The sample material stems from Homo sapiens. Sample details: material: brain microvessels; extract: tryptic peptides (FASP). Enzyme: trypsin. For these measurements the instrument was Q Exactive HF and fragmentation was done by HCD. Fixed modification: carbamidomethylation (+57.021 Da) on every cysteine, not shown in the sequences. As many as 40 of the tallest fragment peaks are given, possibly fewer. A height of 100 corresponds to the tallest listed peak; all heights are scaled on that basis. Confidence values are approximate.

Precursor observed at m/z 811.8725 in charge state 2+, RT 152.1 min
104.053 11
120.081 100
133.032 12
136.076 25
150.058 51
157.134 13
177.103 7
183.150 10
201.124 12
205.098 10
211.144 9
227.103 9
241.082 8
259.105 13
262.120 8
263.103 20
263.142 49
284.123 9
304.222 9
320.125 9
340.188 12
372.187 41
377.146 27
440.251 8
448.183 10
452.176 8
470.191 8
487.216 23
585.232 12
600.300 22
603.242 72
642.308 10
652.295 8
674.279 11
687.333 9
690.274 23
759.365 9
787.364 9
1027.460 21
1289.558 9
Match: ISGNLDSPEGGFDAIM, probability 0.99
Modified residues: none
Molecular formula: C69H107N17O26S
Intensity explained: 68%
Bonds covered: 8 of 15
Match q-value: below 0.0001
Species: Homo sapiens
Cleavage: one end was not made by the enzyme
Stretches of unproven order: I1-S2, G3-N4, L5-D6, P8-G11, F12-D13
Assignments: 120.081 [F immonium], 603.242 [internal PEGGFD], 150.058 [y1], 263.142 [y2], 372.187 [b4], 377.146 [internal GGFD], 600.300 [b6], 1027.460 [b11], 263.103 [internal FD], 259.105 [internal SGN], 201.124 [b2], 104.053 [M immonium], 205.098 [internal GF], 284.123 [internal PEG], 320.125 [internal GFD], 687.333 [b7], 1289.558 [b13], 227.103 [internal PE], 262.120 [internal GGF], 177.103 [internal GF-CO]